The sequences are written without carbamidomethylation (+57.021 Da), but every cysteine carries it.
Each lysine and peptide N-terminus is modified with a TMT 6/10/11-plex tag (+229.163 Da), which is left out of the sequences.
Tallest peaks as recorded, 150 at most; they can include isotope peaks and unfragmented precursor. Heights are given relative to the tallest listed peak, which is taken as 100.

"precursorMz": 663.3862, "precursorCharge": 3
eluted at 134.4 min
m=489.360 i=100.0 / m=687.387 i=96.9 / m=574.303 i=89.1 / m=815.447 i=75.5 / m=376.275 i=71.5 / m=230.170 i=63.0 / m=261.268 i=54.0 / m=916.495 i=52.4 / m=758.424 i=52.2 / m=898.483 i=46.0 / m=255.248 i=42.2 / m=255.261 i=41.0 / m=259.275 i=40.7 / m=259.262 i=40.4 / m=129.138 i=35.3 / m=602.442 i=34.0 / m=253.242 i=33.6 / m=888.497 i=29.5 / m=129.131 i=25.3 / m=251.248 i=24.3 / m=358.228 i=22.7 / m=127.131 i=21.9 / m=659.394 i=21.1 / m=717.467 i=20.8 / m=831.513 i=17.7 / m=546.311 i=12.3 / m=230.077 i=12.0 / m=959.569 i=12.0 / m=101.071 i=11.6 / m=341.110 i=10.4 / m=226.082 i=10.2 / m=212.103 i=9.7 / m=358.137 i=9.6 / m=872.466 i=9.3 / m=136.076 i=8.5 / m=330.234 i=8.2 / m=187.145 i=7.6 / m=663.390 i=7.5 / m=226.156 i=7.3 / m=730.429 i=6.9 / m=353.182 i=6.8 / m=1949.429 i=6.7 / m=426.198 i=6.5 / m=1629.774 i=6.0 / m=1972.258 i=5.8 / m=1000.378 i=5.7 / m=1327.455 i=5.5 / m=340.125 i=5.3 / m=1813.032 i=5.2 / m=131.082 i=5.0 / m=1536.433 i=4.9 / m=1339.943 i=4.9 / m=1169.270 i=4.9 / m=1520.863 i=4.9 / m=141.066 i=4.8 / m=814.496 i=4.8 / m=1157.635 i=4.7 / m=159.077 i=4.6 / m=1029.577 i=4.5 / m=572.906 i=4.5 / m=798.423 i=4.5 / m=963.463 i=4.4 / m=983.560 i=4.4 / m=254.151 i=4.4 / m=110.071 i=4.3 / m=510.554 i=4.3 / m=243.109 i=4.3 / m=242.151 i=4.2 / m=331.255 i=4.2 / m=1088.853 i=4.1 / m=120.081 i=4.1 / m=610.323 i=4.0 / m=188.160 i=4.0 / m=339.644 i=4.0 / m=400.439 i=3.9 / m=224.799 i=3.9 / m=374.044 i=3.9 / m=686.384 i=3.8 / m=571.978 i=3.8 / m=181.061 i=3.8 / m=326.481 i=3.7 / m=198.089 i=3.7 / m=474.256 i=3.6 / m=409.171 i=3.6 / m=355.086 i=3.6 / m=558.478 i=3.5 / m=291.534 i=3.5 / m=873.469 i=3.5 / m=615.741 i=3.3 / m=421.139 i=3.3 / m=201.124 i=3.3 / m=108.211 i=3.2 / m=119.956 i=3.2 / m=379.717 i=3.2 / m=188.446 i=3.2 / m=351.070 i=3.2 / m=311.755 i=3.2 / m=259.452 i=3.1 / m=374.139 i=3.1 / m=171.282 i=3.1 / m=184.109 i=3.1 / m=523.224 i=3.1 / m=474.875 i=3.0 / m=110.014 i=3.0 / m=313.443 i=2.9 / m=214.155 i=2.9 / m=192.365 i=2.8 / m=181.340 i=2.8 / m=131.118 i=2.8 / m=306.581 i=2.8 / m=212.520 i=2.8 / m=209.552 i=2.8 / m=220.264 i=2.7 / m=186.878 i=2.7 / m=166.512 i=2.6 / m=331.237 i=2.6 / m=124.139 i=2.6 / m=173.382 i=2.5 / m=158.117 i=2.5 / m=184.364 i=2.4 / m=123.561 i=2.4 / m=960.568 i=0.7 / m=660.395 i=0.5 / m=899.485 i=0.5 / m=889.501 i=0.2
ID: QSELAGTIQNDILK (99%)
PTMs: only the fixed ones
Elemental formula: C81[13C]8H152N20[15N]2O28
Calculated mass: 1987.1356 Da
Mass error: +0.6 ppm
Intensity explained: 62%
Backbone bonds with an ion: 12 of 13
Source protein: methylmalonyl-CoA mutase (MGAL_10B076692, A0A8B6HIH7)
Residues: 205-218
Species: Mytilus galloprovincialis
Matched peaks: 101.071 [Imm-Q], 127.131 [reporter], 129.131 [reporter], 129.138 [reporter], 131.082 [internal GT-CO], 141.066 [internal GT-H2O], 159.077 [internal GT], 214.155 [internal IQ-CO], 230.077 [internal ND], 230.170 [tag ion], 242.151 [internal IQ], 243.109 [internal QN], 330.234 [a1], 331.237 [a1 iso1], 358.137 [internal QND], 358.228 [b1], 376.275 [y1], 489.360 [y2], 546.311 [a3], 574.303 [b3], 602.442 [y3], 659.394 [a4], 660.395 [a4 iso1], 663.390 [prec+++], 687.387 [b4], 717.467 [y4], 730.429 [a5], 758.424 [b5], 798.423 [b6-NH3], 815.447 [b6], 831.513 [y5], 888.497 [a7], 889.501 [a7 iso1], 898.483 [b7-H2O], 899.485 [b7-H2O iso1], 916.495 [b7], 959.569 [y6], 960.568 [y6 iso1], 1029.577 [b8], 1157.635 [b9]

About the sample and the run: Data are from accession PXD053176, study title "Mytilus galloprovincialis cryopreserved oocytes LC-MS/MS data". Source organism: Mytilus galloprovincialis. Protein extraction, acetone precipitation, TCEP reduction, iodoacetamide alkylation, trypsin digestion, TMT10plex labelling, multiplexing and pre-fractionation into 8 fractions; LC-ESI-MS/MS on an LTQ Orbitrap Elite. Cleaved with trypsin. Instrument = LTQ Orbitrap Elite.